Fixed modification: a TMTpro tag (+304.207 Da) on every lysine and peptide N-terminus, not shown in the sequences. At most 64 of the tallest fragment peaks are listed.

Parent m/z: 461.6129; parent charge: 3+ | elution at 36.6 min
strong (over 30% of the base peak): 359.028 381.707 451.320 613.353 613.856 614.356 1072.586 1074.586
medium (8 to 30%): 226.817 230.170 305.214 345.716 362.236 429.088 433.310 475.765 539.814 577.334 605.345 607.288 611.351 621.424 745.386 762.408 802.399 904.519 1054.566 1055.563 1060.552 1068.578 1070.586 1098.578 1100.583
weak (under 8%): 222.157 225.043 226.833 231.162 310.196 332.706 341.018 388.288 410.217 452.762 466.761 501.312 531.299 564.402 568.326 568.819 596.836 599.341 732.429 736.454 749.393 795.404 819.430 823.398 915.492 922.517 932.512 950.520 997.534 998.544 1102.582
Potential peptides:
1) RGEN(+0.98)GLK [very strong, 99%]
Modified residues: deamidation on N4
Mass error: -0.4 ppm
Observed mass: 1381.817 Da
Order taken from the database: G2-E3
Peak assignments:
231.162,b1++
305.214,whole tag
381.707,b4++
410.217,b5++
433.310,y1-H2O
451.320,y1
452.762,y6-H2O++
466.761,b6++
501.312,b2-NH3
564.402,y2
621.424,y3
736.454,y4
745.386,b4-NH3
762.408,b4
802.399,b5-NH3
819.430,b5
904.519,a6
915.492,b6-NH3
922.517,y6
932.512,b6

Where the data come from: The sample was digested using trypsin. Measured on Orbitrap Fusion Lumos.